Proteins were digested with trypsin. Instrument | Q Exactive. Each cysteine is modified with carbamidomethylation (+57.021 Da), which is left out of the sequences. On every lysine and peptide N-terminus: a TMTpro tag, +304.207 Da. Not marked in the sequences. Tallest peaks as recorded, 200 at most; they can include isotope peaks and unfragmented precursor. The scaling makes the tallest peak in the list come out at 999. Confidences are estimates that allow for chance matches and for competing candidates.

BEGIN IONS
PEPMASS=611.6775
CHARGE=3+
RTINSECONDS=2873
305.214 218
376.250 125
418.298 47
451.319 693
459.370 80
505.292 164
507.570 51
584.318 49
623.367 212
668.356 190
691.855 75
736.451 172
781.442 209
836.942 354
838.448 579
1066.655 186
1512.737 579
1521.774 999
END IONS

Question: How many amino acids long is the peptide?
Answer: The peptide is 10 residues long.

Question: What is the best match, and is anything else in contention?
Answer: AEYLCRIGDK
Reliability: 0.99

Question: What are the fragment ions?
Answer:
* 305.214 = tag ion
* 376.250 = b1
* 451.319 = y1
* 505.292 = b2
* 623.367 = y3
* 668.356 = b3
* 691.855 = b9++
* 736.451 = y4
* 781.442 = b4

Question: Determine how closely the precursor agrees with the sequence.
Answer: Theoretical m/z = 611.6777, thus error = -0.3 ppm.